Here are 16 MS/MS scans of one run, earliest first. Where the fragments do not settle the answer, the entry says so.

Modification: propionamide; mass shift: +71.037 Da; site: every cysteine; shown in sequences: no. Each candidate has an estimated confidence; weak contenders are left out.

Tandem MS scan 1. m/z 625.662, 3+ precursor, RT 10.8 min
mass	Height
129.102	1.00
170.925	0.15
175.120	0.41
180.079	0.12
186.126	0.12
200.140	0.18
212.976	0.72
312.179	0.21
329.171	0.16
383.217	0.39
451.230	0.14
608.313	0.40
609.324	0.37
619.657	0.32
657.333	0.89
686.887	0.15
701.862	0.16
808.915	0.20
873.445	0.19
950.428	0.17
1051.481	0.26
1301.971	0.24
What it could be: {"KEEDIKTTSGKPGDNVR via the M+1 peak": "highly likely, 90%"}
Taxon: Bos taurus
Peak annotations:
m/z 175.120: y1
m/z 657.333: y6
m/z 329.171: y6++
m/z 686.887: y13++
m/z 808.915: y15++
m/z 873.445: y16++
m/z 609.324: b11++
m/z 619.657: parent-NH3+++

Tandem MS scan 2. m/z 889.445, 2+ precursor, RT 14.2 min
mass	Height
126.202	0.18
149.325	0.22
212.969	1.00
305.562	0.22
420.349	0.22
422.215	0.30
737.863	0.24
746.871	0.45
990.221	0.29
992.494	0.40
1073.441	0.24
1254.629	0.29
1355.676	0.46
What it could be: {"NAVHTYVQHGSHLSAR via the M+1 peak": "highly likely, 90%"}
Taxon: Bos taurus
Peak annotations:
m/z 992.494: y9
m/z 1254.629: y11
m/z 1355.676: y12
m/z 746.871: y13++
m/z 422.215: b4
m/z 737.863: y13-H2O++

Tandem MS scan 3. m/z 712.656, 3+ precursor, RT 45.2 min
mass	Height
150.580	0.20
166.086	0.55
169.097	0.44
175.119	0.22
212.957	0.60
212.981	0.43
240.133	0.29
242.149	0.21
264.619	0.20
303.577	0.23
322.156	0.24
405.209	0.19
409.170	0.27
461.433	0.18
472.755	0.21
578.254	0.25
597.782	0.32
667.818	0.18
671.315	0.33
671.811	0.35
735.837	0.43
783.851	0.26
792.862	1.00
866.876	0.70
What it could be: {"IQYHEHVTEGFENM[Oxidation]PAAF": "highly likely, 90%"}
Taxon: Bos taurus
Specificity: one end was not made by the enzyme
Peak annotations:
m/z 166.086: y1
m/z 242.149: b2
m/z 405.209: b3
m/z 671.315: b5
m/z 597.782: b10++
m/z 735.837: b12++
m/z 792.862: b13++
m/z 783.851: b13-H2O++
m/z 240.133: internal PAA

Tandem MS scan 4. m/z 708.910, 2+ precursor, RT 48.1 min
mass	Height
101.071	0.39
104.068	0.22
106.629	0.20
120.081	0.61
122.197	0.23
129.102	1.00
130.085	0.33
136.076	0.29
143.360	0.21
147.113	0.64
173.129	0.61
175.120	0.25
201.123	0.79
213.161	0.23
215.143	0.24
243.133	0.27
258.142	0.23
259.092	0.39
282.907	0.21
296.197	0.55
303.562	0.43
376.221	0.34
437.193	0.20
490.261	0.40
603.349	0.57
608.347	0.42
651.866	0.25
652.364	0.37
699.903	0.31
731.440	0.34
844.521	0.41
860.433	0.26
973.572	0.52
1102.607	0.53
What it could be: {"LSLEEIKLNTQK via the M+1 peak": "almost certain, 99%"}
Peak annotations:
m/z 147.113: y1
m/z 376.221: y3
m/z 490.261: y4
m/z 603.349: y5
m/z 731.440: y6
m/z 844.521: y7
m/z 973.572: y8
m/z 1102.607: y9
m/z 608.347: y10++
m/z 651.866: y11++
m/z 201.123: b2
m/z 129.102: y1-H2O
m/z 130.085: y1-NH3
m/z 258.142: y2-NH3
m/z 296.197: b3-H2O
m/z 173.129: a2
m/z 699.903: parent-NH3++
m/z 243.133: internal LE
m/z 259.092: internal EE
m/z 101.071: imm. Q
m/z 652.364: y11++ isotope

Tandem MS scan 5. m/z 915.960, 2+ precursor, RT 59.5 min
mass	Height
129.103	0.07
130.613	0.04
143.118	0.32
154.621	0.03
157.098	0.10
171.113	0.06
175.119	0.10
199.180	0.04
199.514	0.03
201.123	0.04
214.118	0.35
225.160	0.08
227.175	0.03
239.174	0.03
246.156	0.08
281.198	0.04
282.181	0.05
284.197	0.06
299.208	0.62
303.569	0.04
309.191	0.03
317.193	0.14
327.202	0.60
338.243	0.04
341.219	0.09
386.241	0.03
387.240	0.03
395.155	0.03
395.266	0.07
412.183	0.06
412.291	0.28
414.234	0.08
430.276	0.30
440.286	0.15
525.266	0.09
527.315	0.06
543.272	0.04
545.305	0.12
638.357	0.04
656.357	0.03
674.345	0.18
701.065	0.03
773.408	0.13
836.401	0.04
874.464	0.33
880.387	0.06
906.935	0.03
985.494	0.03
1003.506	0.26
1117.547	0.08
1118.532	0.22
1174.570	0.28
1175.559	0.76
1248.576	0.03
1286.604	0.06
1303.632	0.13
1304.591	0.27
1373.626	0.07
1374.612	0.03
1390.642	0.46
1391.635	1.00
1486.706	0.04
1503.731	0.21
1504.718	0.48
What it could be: {"GVGIISEGN[Deamidated]ETVEDIAAR": "almost certain, 98%"}
Peak annotations:
m/z 175.119: y1
m/z 246.156: y2
m/z 317.193: y3
m/z 430.276: y4
m/z 545.305: y5
m/z 674.345: y6
m/z 773.408: y7
m/z 874.464: y8
m/z 1003.506: y9
m/z 1118.532: y10
m/z 1175.559: y11
m/z 1304.591: y12
m/z 1391.635: y13
m/z 1504.718: y14
m/z 157.098: b2
m/z 214.118: b3
m/z 327.202: b4
m/z 440.286: b5
m/z 527.315: b6
m/z 656.357: b7
m/z 1286.604: b13
m/z 985.494: y9-H2O
m/z 1373.626: y13-H2O
m/z 1374.612: y13-NH3
m/z 1486.706: y14-H2O
m/z 309.191: b4-H2O
m/z 638.357: b7-H2O
m/z 129.103: a2
m/z 299.208: a4
m/z 412.291: a5
m/z 906.935: parent-H2O++
m/z 143.118: internal GI-CO
m/z 171.113: internal GI
m/z 199.180: internal II-CO
m/z 201.123: internal IS
m/z 227.175: internal II
m/z 284.197: internal GII

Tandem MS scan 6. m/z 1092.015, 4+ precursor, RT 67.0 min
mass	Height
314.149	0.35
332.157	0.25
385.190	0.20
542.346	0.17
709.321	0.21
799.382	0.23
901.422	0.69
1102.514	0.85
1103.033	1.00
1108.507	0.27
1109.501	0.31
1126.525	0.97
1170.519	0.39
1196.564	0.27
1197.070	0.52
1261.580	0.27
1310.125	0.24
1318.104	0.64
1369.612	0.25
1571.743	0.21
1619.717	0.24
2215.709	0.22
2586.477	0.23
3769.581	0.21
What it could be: {"EM[Oxidation]LPHYEPIPFSASLNESTPTGITDHIAQGPDPNTEESPK via the M+2 peak": "about even, 55%"}
Peak annotations:
m/z 901.422: y8
m/z 1170.519: y11
m/z 1369.612: y13
m/z 1102.514: y21++
m/z 1196.564: y23++
m/z 1318.104: y25++
m/z 1126.525: b9
m/z 1108.507: b9-H2O
m/z 799.382: b14-H2O++
m/z 314.149: internal PFS-H2O
m/z 332.157: internal PFS
m/z 1109.501: b9-H2O isotope
m/z 1197.070: y23++ isotope

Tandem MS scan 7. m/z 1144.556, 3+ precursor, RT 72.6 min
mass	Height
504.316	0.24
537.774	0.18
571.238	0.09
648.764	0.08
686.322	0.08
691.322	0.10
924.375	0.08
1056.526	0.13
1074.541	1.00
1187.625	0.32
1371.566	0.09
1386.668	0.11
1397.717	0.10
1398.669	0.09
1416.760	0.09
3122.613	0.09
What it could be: {"TAEEFLQQM[Oxidation]NYSTNTQIQVLPEGGETPIFK via the M+2 peak": "about even, 50%"}
Peak annotations:
m/z 504.316: y4
m/z 1074.541: y10
m/z 537.774: y10++
m/z 1187.625: y11
m/z 691.322: b6
m/z 1056.526: y10-H2O
m/z 1397.717: y13-NH3

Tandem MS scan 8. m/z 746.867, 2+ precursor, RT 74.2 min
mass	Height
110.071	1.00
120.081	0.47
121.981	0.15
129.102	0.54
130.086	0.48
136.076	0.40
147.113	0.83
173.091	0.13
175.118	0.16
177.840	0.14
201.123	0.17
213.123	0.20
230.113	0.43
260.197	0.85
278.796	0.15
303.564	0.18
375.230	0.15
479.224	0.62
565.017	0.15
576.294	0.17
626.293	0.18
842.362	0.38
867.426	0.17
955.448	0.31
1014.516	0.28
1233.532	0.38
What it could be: {"[Formyl]-ALEHFTDLYDIK": "more likely than not, 80%"}
Peak annotations:
m/z 147.113: y1
m/z 260.197: y2
m/z 375.230: y3
m/z 1014.516: y8
m/z 576.294: y9++
m/z 213.123: b2
m/z 479.224: b4
m/z 626.293: b5
m/z 842.362: b7
m/z 955.448: b8
m/z 1233.532: b10
m/z 129.102: y1-H2O
m/z 130.086: y1-NH3
m/z 110.071: imm. H
m/z 120.081: imm. F
m/z 136.076: imm. Y

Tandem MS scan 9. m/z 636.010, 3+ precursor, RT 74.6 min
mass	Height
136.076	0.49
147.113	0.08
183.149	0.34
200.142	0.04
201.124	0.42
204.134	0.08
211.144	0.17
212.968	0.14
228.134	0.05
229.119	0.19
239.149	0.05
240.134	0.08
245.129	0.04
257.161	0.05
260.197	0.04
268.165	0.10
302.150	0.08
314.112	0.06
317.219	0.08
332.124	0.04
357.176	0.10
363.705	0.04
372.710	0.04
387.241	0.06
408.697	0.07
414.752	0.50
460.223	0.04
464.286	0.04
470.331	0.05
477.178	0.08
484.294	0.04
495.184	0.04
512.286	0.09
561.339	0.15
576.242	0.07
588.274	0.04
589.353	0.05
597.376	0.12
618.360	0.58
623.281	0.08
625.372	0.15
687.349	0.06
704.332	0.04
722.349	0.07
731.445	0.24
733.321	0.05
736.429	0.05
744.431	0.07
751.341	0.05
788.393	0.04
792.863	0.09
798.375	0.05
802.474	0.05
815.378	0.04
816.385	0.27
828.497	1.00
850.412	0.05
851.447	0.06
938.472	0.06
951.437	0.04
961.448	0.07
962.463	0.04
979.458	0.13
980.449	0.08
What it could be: {"DIQKW[Oxidation]EYVPLGPFLGK": "more likely than not, 75%"}
Peak annotations:
m/z 147.113: y1
m/z 204.134: y2
m/z 317.219: y3
m/z 464.286: y4
m/z 561.339: y5
m/z 618.360: y6
m/z 731.445: y7
m/z 828.497: y8
m/z 414.752: y8++
m/z 229.119: b2
m/z 357.176: b3
m/z 687.349: b5
m/z 816.385: b6
m/z 408.697: b6++
m/z 979.458: b7
m/z 798.375: b6-H2O
m/z 961.448: b7-H2O
m/z 201.124: a2
m/z 788.393: a6
m/z 183.149: internal PL-CO
m/z 211.144: internal PL
m/z 245.129: internal PF
m/z 257.161: internal QK
m/z 268.165: internal PLG
m/z 302.150: internal GPF
m/z 314.112: internal W[Oxidation]E-H2O
m/z 332.124: internal W[Oxidation]E
m/z 477.178: internal W[Oxidation]EY-H2O
m/z 495.184: internal W[Oxidation]EY
m/z 512.286: internal PLGPF
m/z 588.274: internal QKW[Oxidation]E
m/z 623.281: internal KW[Oxidation]EY
m/z 625.372: internal PLGPFL
m/z 136.076: imm. Y

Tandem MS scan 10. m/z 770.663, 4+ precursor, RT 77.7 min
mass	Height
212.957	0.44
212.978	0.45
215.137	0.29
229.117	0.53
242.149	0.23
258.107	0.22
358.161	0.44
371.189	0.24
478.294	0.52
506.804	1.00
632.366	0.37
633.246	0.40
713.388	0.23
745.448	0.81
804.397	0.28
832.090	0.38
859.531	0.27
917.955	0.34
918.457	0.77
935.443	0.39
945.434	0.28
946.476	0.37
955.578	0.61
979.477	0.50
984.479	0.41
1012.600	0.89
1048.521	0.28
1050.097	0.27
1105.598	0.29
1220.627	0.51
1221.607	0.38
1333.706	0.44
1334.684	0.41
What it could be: {"DIEIIHEELQLKDEEMVGPIIDKLEK via the M+3 peak": "highly likely, 90%"}
Taxon: Bos taurus
Peak annotations:
m/z 632.366: y5
m/z 745.448: y6
m/z 955.578: y8
m/z 478.294: y8++
m/z 1012.600: y9
m/z 506.804: y9++
m/z 229.117: b2
m/z 358.161: b3
m/z 979.477: b8
m/z 1220.627: b10
m/z 1333.706: b11
m/z 917.955: b15++
m/z 1105.598: y19-NH3++
m/z 242.149: internal LQ
m/z 918.457: b15++ isotope

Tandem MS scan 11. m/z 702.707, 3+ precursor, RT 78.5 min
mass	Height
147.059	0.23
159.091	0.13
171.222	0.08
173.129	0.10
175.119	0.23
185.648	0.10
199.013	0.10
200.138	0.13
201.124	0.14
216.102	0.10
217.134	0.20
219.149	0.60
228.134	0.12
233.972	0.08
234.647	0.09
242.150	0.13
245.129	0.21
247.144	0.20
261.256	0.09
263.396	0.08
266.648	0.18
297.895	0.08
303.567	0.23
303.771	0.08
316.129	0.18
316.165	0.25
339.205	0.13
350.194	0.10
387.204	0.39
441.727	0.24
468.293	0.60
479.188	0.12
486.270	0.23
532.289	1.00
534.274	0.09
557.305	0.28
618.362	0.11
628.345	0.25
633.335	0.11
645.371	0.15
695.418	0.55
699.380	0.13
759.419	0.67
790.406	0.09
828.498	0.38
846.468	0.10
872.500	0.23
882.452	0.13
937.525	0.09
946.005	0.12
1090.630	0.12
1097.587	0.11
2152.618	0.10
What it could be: {"FVPFAAVAAANCINIPLM[Oxidation]R via the M+1 peak": "highly likely, 90%"}
Peak annotations:
m/z 175.119: y1
m/z 532.289: y4
m/z 266.648: y4++
m/z 645.371: y5
m/z 759.419: y6
m/z 872.500: y7
m/z 247.144: b2
m/z 633.335: b6
m/z 468.293: y4-CH4SO
m/z 234.647: y4-CH4SO++
m/z 628.345: y5-NH3
m/z 695.418: y6-CH4SO
m/z 219.149: a2
m/z 242.150: internal AAV
m/z 316.165: internal PFA
m/z 387.204: internal PFAA
m/z 486.270: internal PFAAV
m/z 557.305: internal PFAAVA

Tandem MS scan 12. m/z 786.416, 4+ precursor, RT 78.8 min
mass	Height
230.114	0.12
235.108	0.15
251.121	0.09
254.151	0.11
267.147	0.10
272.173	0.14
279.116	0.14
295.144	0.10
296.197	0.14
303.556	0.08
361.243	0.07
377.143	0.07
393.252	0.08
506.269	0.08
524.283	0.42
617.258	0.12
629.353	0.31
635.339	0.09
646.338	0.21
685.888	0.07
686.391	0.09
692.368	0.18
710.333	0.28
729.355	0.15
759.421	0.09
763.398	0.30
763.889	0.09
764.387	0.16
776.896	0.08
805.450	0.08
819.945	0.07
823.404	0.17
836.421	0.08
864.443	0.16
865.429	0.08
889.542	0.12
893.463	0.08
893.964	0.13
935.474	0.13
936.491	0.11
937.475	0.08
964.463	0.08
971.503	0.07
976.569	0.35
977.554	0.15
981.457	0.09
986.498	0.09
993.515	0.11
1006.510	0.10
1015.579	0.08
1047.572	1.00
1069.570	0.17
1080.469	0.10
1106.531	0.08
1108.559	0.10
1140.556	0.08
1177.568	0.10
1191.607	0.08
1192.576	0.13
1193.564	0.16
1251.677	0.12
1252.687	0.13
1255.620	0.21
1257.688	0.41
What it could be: {"QTFGEAIKQ[Deamidated]PGVVFIAAKFDGILGM[Oxidation]AYPR via the M+1 peak": "about even, 55%", "QTFGEAIKQPGVVFIAAKFDGILGM[Oxidation]AYPR via the M+2 peak": "less likely, 25%", "Q[Deamidated]TFGEAIKQPGVVFIAAKFDGILGM[Oxidation]AYPR via the M+1 peak": "less likely, 5%"}
The extra dalton could be deamidation or an isotope peak.
Taxon: Bos taurus
Peak annotations (first sequence):
m/z 272.173: y2
m/z 506.269: y4
m/z 710.333: y6
m/z 823.404: y7
m/z 936.491: y8
m/z 993.515: y9
m/z 1108.559: y10
m/z 1255.620: y11
m/z 692.368: y12++
m/z 763.398: y14++
m/z 819.945: y15++
m/z 893.463: y16++
m/z 1069.570: y20++
m/z 971.503: y27+++
m/z 230.114: b2
m/z 759.421: y7-CH4SO
m/z 617.258: b6-NH3
m/z 729.355: b7-H2O
m/z 986.498: b9-H2O
m/z 1140.556: b11-H2O
m/z 254.151: internal PGV
m/z 893.964: y16++ isotope

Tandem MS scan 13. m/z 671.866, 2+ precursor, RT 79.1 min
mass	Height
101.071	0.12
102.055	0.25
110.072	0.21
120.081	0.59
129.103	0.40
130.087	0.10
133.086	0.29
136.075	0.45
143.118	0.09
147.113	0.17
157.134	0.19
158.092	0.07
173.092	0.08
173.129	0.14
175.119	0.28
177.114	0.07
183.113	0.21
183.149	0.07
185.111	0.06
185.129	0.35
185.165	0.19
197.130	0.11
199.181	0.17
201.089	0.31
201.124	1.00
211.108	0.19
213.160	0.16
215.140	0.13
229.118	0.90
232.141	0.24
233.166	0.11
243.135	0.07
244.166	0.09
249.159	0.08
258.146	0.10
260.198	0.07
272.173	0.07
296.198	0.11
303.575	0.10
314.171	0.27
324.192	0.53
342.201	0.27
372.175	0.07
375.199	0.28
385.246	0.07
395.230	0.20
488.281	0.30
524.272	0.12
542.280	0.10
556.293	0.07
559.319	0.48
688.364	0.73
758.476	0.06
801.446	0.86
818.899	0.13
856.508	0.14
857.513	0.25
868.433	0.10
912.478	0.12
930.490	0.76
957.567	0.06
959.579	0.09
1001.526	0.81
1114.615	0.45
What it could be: {"EVLAELEALE[Methyl]GR": "highly likely, 90%"}
Peak annotations:
m/z 175.119: y1
m/z 232.141: y2
m/z 375.199: y3
m/z 488.281: y4
m/z 559.319: y5
m/z 688.364: y6
m/z 801.446: y7
m/z 930.490: y8
m/z 1001.526: y9
m/z 1114.615: y10
m/z 229.118: b2
m/z 342.201: b3
m/z 542.280: b5
m/z 158.092: y1-NH3
m/z 912.478: y8-H2O
m/z 211.108: b2-H2O
m/z 324.192: b3-H2O
m/z 395.230: b4-H2O
m/z 524.272: b5-H2O
m/z 102.055: a1
m/z 201.124: a2
m/z 157.134: internal LA-CO
m/z 185.129: internal LA
m/z 185.165: internal VL-CO
m/z 213.160: internal VL
m/z 215.140: internal EL-CO
m/z 243.135: internal EL
m/z 314.171: internal LAE
m/z 372.175: internal ELE

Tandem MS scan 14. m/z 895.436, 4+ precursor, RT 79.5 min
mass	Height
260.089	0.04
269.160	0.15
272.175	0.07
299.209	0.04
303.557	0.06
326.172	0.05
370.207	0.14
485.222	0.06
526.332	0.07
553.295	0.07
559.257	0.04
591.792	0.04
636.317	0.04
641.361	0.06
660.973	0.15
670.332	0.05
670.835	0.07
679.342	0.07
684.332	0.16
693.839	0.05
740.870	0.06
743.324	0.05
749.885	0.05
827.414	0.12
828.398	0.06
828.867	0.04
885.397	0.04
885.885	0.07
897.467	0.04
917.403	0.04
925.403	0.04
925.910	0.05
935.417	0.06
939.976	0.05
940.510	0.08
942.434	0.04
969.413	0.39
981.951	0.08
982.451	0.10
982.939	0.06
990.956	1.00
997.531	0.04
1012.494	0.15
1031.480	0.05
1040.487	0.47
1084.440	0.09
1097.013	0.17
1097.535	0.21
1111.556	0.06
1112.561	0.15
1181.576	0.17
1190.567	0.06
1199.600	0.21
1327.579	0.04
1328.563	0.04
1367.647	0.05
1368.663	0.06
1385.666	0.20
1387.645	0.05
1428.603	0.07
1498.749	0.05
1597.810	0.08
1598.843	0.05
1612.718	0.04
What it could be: {"KVANLN[Deamidated]GELGDSWIVPLDNLTKDDPEEEDTHL via the M+1 peak": "highly likely, 90%"}
Taxon: Bos taurus
Peak annotations:
m/z 269.160: y2
m/z 370.207: y3
m/z 743.324: y6
m/z 969.413: y8
m/z 1084.440: y9
m/z 1327.579: y11
m/z 1428.603: y12
m/z 885.885: y15++
m/z 942.434: y16++
m/z 990.956: y17++
m/z 660.973: y17+++
m/z 1040.487: y18++
m/z 1097.013: y19++
m/z 299.209: b3
m/z 526.332: b5
m/z 641.361: b6
m/z 827.414: b8
m/z 940.510: b9
m/z 997.531: b10
m/z 1112.561: b11
m/z 1199.600: b12
m/z 1385.666: b13
m/z 1498.749: b14
m/z 749.885: b14++
m/z 1597.810: b15
m/z 981.951: y17-H2O++
m/z 982.451: y17-NH3++
m/z 1031.480: y18-H2O++
m/z 1181.576: b12-H2O
m/z 591.792: b12-NH3++
m/z 1367.647: b13-H2O
m/z 1368.663: b13-NH3
m/z 684.332: b13-H2O++
m/z 740.870: b14-H2O++
m/z 260.089: internal GDS
m/z 326.172: internal PLD
m/z 553.295: internal PLDNL

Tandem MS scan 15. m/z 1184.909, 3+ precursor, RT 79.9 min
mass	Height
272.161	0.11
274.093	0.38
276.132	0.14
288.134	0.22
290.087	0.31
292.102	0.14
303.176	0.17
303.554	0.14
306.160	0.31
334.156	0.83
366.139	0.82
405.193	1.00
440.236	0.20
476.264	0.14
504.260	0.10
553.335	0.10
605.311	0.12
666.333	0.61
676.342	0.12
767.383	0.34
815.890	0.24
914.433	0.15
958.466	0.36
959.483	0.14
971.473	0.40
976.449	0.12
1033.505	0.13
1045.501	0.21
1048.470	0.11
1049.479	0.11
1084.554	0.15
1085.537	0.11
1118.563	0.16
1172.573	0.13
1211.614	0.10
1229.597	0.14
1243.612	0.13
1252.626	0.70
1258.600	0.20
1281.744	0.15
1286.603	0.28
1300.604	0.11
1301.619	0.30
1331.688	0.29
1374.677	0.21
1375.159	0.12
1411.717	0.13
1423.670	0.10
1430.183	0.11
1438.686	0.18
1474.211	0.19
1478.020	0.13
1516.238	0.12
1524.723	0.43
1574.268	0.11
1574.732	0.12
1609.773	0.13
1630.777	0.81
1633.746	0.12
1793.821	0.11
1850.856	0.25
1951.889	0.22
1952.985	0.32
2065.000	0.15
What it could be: {"FWAVTAENEPTAGLLTGYPFQCLGFTPEHQR via the M+1 peak": "almost certain, 99%"}
Taxon: Bos taurus
Peak annotations:
m/z 303.176: y2
m/z 440.236: y3
m/z 666.333: y5
m/z 767.383: y6
m/z 914.433: y7
m/z 971.473: y8
m/z 1084.554: y9
m/z 1258.600: y10
m/z 1630.777: y13
m/z 815.890: y13++
m/z 1793.821: y14
m/z 1850.856: y15
m/z 1951.889: y16
m/z 976.449: y16++
m/z 2065.000: y17
m/z 1252.626: y22++
m/z 1438.686: y25++
m/z 1474.211: y26++
m/z 1524.723: y27++
m/z 1574.268: y28++
m/z 1609.773: y29++
m/z 334.156: b2
m/z 405.193: b3
m/z 504.260: b4
m/z 605.311: b5
m/z 676.342: b6
m/z 1048.470: b9
m/z 1243.612: y22-H2O++
m/z 1430.183: y25-NH3++
m/z 1516.238: y27-NH3++
m/z 1300.604: b12-NH3
m/z 306.160: a2
m/z 476.264: a4
m/z 272.161: internal AVT
m/z 276.132: internal FQ
m/z 553.335: internal PTAGLL
m/z 1049.479: b9 isotope
m/z 1301.619: b12-NH3 isotope

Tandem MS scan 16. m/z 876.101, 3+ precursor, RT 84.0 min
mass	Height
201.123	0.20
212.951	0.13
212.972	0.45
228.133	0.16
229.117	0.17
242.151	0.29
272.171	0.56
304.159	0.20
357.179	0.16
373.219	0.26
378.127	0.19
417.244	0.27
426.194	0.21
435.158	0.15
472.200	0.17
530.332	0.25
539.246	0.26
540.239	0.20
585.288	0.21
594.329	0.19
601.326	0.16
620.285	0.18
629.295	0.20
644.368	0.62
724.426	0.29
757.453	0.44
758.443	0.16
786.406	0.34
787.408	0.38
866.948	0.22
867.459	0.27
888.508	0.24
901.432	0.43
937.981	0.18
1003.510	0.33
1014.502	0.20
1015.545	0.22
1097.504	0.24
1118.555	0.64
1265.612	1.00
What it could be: {"LQLGQLASM[Oxidation]ESSVFDDMINLLER via the M+1 peak": "almost certain, 99%"}
Taxon: Bos taurus
Peak annotations:
m/z 304.159: y2
m/z 417.244: y3
m/z 530.332: y4
m/z 644.368: y5
m/z 757.453: y6
m/z 888.508: y7
m/z 1003.510: y8
m/z 1118.555: y9
m/z 1265.612: y10
m/z 242.151: b2
m/z 724.426: b7
m/z 228.133: internal IN
m/z 378.127: internal FDD

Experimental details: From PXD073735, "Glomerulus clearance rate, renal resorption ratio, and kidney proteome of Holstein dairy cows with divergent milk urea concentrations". Sample from Bos taurus. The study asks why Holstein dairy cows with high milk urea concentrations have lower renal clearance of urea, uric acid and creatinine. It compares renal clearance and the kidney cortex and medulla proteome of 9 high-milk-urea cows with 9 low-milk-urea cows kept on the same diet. The protease used was trypsin. Analysis was carried out on Q Exactive HF.